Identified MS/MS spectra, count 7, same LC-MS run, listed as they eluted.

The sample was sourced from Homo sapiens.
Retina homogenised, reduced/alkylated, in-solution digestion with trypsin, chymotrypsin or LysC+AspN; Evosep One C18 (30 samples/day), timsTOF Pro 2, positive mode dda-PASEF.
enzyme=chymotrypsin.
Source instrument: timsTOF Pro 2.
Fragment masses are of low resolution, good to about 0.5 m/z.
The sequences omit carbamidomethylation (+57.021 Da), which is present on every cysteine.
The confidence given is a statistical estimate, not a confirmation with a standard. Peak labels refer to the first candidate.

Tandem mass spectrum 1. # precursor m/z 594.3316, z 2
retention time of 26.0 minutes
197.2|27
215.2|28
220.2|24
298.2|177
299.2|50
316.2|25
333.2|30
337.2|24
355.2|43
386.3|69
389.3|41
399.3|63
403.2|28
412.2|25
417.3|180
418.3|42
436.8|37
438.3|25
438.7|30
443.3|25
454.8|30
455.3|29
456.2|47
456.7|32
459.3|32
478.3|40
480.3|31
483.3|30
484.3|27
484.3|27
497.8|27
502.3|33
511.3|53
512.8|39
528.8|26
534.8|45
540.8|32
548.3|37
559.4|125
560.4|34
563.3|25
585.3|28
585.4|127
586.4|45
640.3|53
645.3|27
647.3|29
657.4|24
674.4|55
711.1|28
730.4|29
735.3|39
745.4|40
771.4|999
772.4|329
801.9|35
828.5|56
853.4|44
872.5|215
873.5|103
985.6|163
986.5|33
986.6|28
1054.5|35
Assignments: 771.4 (y7) | 772.4 (y7 M+1) | 872.5 (y8) | 417.3 (b4) | 298.2 (b3-H2O) | 985.6 (y9) | 585.4 (precursor-H2O++) | 559.4 (y5) | 873.5 (y8 M+1) | 386.3 (y7++) | 399.3 (b4-H2O) | 674.4 (y6) | 418.3 (b4 M+1) | 389.3 (a4) | 436.8 (y8++) | 560.4 (y5 M+1) | 986.5 (y9 M+1) | 730.4 (b7) | 316.2 (b3) | 657.4 (y6-NH3)
Hits:
#1 TTLTPDTGRIL (secure)

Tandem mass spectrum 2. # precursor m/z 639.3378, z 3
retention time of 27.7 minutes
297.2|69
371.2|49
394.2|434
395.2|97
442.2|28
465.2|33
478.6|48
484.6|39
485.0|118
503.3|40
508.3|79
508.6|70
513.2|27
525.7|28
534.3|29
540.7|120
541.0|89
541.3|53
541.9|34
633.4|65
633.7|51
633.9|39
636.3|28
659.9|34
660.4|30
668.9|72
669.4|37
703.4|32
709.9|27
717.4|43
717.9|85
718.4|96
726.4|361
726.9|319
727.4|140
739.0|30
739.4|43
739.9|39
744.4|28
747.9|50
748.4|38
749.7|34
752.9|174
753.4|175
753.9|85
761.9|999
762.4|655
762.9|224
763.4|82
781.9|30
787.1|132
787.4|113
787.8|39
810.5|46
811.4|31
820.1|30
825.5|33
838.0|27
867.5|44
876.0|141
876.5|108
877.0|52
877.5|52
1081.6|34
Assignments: 761.9 (b16++) | 394.2 (y3) | 726.4 (b15++) | 752.9 (b16-H2O++) | 876.0 (b18++) | 485.0 (b15+++) | 395.2 (y3 M+1) | 541.0 (b17+++ or b11++) | 668.9 (b14++) | 1081.6 (b11) | 465.2 (y4) | 442.2 (b5)
Hits:
#1 QGGAKRVIISAPSADAPMF (secure)

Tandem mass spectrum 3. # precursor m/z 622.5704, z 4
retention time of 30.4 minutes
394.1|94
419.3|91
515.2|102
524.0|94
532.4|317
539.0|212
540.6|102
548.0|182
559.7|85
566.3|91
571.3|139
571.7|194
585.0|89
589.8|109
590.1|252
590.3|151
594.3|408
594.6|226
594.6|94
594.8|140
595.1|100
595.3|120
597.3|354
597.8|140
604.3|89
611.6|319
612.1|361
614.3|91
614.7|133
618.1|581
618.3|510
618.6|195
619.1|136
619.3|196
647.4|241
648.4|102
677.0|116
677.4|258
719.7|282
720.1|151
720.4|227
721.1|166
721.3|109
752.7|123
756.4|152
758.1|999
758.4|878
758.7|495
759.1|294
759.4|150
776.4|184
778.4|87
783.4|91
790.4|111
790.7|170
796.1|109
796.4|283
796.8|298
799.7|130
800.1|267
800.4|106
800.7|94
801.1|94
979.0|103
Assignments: 758.1 (y19+++) | 618.1 (precursor-H2O++++) | 532.4 (y4) | 647.4 (y5) | 776.4 (y6) | 648.4 (y5 M+1) | 419.3 (y3)
Hits:
#1 TNDKARVEVERDNLAEDIMRL (probable)

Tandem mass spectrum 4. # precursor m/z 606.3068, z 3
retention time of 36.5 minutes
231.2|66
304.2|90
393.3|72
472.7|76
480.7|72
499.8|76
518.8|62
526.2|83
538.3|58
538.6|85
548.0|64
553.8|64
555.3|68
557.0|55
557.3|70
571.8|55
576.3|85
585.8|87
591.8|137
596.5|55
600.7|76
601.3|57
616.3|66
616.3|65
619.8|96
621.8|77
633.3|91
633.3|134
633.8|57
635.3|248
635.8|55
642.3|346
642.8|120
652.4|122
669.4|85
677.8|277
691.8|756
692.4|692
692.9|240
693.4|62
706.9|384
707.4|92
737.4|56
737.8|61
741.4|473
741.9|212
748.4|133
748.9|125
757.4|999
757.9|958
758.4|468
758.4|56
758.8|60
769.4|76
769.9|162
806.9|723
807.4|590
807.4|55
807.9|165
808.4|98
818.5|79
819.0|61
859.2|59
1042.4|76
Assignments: 757.4 (y13++) | 806.9 (y14++) | 706.9 (y12++) | 633.3 (y11++) | 748.4 (y13-H2O++) | 304.2 (b3) | 538.6 (y14+++) | 669.4 (y6-NH3) | 231.2 (y2) | 737.4 (b13++)
Hits:
#1 GFVTFDDHDPVDKIVL (secure)

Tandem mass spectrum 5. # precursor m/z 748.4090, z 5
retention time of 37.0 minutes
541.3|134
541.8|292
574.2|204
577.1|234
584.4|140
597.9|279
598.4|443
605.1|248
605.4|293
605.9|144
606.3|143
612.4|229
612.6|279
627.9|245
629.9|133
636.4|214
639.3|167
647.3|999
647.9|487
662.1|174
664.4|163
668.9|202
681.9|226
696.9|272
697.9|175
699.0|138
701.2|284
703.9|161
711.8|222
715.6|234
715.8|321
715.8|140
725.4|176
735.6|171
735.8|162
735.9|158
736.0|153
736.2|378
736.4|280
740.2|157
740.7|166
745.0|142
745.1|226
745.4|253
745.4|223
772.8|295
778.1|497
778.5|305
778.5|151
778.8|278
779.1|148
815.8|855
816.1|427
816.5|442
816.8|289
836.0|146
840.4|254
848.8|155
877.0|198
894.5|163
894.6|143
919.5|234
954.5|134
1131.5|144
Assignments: 647.3 (y12++) | 815.8 (b25+++) | 778.1 (b24+++) | 816.5 (y25+++) | 541.8 (y5 or b5)
Hits:
#1 RDGRGALQNIIPASTGAAKAVGKVIPELNGKLTGM[Oxidation]AF (probable)

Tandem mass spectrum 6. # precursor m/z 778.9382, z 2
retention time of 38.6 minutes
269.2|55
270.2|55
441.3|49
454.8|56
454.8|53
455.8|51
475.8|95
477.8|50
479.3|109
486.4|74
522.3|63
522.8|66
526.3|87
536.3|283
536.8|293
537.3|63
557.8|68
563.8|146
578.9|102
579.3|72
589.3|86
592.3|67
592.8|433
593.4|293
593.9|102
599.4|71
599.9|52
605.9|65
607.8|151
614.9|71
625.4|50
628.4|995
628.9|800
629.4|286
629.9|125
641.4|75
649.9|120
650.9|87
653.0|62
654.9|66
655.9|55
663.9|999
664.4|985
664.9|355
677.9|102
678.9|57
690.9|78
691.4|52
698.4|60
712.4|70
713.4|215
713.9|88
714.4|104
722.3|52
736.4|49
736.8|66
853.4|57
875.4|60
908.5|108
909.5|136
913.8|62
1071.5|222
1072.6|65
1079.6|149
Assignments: 663.9 (b14++) | 628.4 (b13++) | 592.8 (b12++) | 536.3 (b11++) | 1071.5 (b11) | 713.4 (b15++) | 908.5 (b10) | 641.4 (b7) | 486.4 (y5) | 712.4 (b8) | 1072.6 (b11 M+1)
Hits:
#1 AERVGAGAPVYLAAVL (secure)

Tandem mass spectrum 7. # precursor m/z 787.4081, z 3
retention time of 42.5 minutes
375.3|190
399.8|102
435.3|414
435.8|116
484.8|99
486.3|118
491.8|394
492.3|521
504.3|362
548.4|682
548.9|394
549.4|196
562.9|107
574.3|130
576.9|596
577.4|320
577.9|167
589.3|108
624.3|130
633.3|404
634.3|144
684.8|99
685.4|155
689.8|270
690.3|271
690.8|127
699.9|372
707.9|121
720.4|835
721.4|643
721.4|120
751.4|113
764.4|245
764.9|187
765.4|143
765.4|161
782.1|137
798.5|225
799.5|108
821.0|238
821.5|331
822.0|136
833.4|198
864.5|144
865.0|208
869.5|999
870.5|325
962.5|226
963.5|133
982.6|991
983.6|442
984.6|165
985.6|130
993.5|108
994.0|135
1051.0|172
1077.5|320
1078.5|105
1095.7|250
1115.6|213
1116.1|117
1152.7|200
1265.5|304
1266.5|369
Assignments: 869.5 (b8) | 982.6 (b9) | 720.4 (y6) | 548.4 (b10++) | 576.9 (b11++) | 983.6 (b9 M+1) | 435.3 (b8++) | 633.3 (y5) | 491.8 (b9++) | 699.9 (b13++) | 504.3 (y4) | 870.5 (b8 M+1) | 1077.5 (y9) | 1265.5 (y11) | 689.8 (y12++) | 1095.7 (b10) | 764.4 (b14++) | 821.0 (b15++) | 962.5 (y8) | 798.5 (b7) | 1115.6 (b20++) | 1152.7 (b11) | 833.4 (y7) | 375.3 (y3) | 1051.0 (b19++) | 685.4 (b6) | 634.3 (y5 M+1) | 864.5 (b16++) | 782.1 (y14++) | 994.0 (b18++) | 963.5 (y8 M+1) | 486.3 (y4-H2O) | 799.5 (b7 M+1) | 1078.5 (y9 M+1) | 399.8 (b7++)
Hits:
#1 KSLQDIIAILGMDELSEEDKL (secure)